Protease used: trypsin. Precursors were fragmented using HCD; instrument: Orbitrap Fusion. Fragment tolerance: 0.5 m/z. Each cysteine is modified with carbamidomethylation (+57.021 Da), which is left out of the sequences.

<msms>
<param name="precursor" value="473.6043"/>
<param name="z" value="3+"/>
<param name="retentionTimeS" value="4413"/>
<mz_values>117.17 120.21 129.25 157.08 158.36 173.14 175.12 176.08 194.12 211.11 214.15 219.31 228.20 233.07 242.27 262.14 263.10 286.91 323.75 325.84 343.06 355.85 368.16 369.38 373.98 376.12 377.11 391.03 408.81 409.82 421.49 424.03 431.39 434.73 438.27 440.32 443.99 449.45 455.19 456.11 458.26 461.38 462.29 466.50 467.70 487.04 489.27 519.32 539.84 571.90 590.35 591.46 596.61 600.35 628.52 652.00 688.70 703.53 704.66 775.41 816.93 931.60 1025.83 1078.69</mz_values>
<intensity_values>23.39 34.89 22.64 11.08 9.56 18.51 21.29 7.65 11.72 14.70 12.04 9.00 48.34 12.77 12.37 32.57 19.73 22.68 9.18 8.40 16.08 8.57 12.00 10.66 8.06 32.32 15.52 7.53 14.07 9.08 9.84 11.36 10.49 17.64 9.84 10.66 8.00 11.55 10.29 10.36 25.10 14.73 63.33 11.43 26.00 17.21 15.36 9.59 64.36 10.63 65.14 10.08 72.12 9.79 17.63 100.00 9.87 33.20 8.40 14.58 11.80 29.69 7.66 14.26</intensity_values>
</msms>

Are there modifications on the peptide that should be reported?
No, nothing to report.

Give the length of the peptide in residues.
A total of 12 residues.

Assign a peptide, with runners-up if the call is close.
VQLFDLLKAESR (99%)

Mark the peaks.
175.12 (y1 +R), 262.14 (y2 +S), 462.29 (y4 +AE), 590.35 (y5 +K), 703.53 (y6 +L), 408.81 (y7++ +L), 931.60 (y8 +D), 466.50 (y8++), 1078.69 (y9 +F), 539.84 (y9++), 596.61 (y10++ +L), 228.20 (b2 +VQ), 211.11 (b2-NH3), 467.70 (p-H2O+++), 120.21 (F immonium), 591.46 (y5 M+1), 704.66 (y6 M+1)

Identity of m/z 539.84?
It is y9++ at m/z 539.84: the last 9 residues (FDLLKAESR), charge 2+.

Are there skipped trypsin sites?
1, on the C-terminal side of K8.

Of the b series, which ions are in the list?
b2.

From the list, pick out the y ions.
y1, y2, y4, y5, y6, y7, y8, y9 and y10.